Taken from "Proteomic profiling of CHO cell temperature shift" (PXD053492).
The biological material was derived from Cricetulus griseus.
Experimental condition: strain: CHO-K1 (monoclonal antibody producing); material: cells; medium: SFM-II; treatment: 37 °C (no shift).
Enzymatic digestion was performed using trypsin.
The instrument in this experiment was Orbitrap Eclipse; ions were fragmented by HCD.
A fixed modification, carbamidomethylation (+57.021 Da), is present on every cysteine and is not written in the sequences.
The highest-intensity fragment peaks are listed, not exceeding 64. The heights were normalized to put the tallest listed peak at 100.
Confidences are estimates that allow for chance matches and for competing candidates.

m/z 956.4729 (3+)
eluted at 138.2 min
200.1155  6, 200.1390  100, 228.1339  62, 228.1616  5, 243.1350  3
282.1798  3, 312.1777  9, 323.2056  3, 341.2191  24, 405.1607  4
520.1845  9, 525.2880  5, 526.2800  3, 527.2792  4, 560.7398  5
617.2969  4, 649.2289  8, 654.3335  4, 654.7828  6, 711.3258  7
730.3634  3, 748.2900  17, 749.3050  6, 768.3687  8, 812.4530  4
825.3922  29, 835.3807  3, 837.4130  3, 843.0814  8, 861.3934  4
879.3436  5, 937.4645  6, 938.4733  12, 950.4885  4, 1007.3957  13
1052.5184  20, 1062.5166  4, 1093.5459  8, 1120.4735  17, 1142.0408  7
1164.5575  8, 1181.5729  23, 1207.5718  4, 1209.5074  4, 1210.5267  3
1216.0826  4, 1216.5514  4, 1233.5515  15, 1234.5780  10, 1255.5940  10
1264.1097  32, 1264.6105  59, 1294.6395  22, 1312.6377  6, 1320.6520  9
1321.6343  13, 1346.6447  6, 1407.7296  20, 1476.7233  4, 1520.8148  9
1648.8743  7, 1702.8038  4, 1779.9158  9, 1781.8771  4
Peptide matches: {"NILPFCDEVMQLLLENLGNENVHR": 0.99}
Mods: only the fixed ones
Molecular formula: C124H199N35O39S2
Calculated mass: 2866.4106 Da
Explained intensity: 70%
Bonds covered: 16 of 23
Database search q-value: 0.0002
Precursor neutral mass: 2866.397 Da
Termini: one end was not made by the enzyme
Fragment annotation:
200.1155  6 ?, 200.1390  100 a2, 228.1339  62 b2, 228.1616  5 ?, 243.1350  3 int(LE)
282.1798  3 ?, 312.1777  9 y2, 323.2056  3 b3-H2O, 341.2191  24 b3, 405.1607  4 int(PFC)
520.1845  9 int(PFCD), 525.2880  5 y4, 526.2800  3 ?, 527.2792  4 ?, 560.7398  5 ?
617.2969  4 ?, 649.2289  8 int(PFCDE), 654.3335  4 y5, 654.7828  6 ?, 711.3258  7 ?
730.3634  3 ?, 748.2900  17 ?, 749.3050  6 ?, 768.3687  8 y6, 812.4530  4 ?
825.3922  29 y7, 835.3807  3 ?, 837.4130  3 ?, 843.0814  8 ?, 861.3934  4 ?
879.3436  5 ?, 937.4645  6 ?, 938.4733  12 y8, 950.4885  4 p-H2O^3+, 1007.3957  13 ?
1052.5184  20 y9, 1062.5166  4 ?, 1093.5459  8 ?, 1120.4735  17 ?, 1142.0408  7 y19^2+
1164.5575  8 y10-NH3, 1181.5729  23 y10, 1207.5718  4 ?, 1209.5074  4 ?, 1210.5267  3 ?
1216.0826  4 ?, 1216.5514  4 ?, 1233.5515  15 ?, 1234.5780  10 ?, 1255.5940  10 y21-NH3^2+
1264.1097  32 y21^2+, 1264.6105  59 y21^2+ M+1, 1294.6395  22 y11, 1312.6377  6 ?, 1320.6520  9 y22^2+
1321.6343  13 ?, 1346.6447  6 ?, 1407.7296  20 y12, 1476.7233  4 ?, 1520.8148  9 y13
1648.8743  7 y14, 1702.8038  4 ?, 1779.9158  9 y15, 1781.8771  4 ?